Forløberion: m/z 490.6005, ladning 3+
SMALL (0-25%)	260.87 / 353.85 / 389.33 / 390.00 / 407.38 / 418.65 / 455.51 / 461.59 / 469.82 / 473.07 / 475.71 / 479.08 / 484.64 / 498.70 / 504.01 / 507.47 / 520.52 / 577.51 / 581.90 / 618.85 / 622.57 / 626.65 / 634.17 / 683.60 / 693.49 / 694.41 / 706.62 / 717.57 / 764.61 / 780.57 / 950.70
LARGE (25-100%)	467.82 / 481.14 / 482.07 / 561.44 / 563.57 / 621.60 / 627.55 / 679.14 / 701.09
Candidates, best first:
#1 RHILGEANDFIGK, high, 99%
Molecular formula: C65H104N20O19; Precursor error: +0.7 ppm; Matched intensity: 24%; Cleavages seen: 7 of 12; Residues the ladder does not order: R1-I3, N8-D9, F10-I11, G12-K13
Peak identities: 260.87 is b4++, 353.85 is b6++, 389.33 is b7++ or b3-H2O, 407.38 is b3, 504.01 is b9++, 520.52 is b4, 561.44 is y5-H2O, 577.51 is b5, 634.17 is b11++, 693.49 is y6, 694.41 is y6 13C, 706.62 is b6, 764.61 is y7, 950.70 is y9

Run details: The analysed material came from Selaginella moellendorffii. Recorded for this sample: run type: fraction series; material: green tissue; extract: native protein extract, size exclusion chromatography; fraction: SEC fraction 23. Proteolysis was carried out with trypsin. The instrument was Orbitrap Fusion Lumos. Low-resolution MS/MS; allow 0.5 m/z on fragment masses.